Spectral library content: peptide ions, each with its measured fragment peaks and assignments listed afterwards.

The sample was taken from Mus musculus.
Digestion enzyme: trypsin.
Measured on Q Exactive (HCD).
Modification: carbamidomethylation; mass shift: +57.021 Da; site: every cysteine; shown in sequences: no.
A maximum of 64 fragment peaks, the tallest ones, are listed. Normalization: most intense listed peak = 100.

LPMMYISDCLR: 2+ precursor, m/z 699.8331
1390.789 26%,
1382.654 27%,
1210.182 29%,
1189.508 42%,
1188.528 44% <y9>,
1058.492 34%,
1057.474 77% <y8>,
926.431 93% <y7>,
920.441 25%,
907.786 25%,
888.462 65%,
763.372 62% <y6>,
702.395 38%,
650.288 57% <y5>,
626.420 52%,
461.539 22%,
448.229 27% <y3>,
413.271 27%,
360.139 39% <int(PMM)>,
324.171 29% <b3-H2O>,
318.145 49%,
299.062 33%,
244.166 26%,
243.109 23%,
239.095 35%,
229.100 46%,
226.119 21%,
225.044 28%,
221.084 23%,
211.144 47% <b2>,
201.124 42%,
201.106 29%,
183.150 40% <a2>,
175.119 35% <y1>,
174.055 56%,
173.129 44%,
153.103 29%,
149.045 30%,
147.113 50%,
136.076 100% <Imm-Y>,
131.587 21%,
129.102 61%,
120.081 52%,
117.103 35%,
110.072 37%
Confidence: 99%

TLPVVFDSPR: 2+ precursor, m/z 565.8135
925.538 1%,
916.487 61% <y8>,
899.460 1% <y8-NH3>,
881.434 1%,
828.493 2%,
819.434 26% <y7>,
771.470 2%,
720.366 100% <y6>,
658.386 7%,
645.329 1%,
621.299 51% <y5>,
592.332 1%,
558.291 2% <int(PVVFD)>,
474.230 15% <y4>,
463.278 2%,
458.748 39% <y8(2+)>,
444.227 1%,
443.267 2% <int(PVVF)>,
415.270 3%,
415.213 1%,
362.171 1% <int(VFD)>,
359.203 28% <y3>,
359.137 1%,
342.177 1% <y3-NH3>,
312.191 2% <b3>,
296.197 19% <int(PVV)>,
272.172 5% <y2>,
267.107 1%,
255.144 5% <y2-NH3>,
249.123 2%,
221.128 4%,
219.150 1%,
215.139 15% <b2>,
199.144 1% <int(VV)>,
197.128 77% <b2-H2O>,
187.144 91% <a2>,
175.119 5% <y1>,
173.128 3%,
171.148 2% <int(VV-CO)>,
169.133 95%,
155.081 2%,
147.113 2%,
143.118 3%,
142.122 2%,
136.076 2%,
129.102 2%,
120.081 2% <Imm-F>,
101.072 5%
Confidence: 99%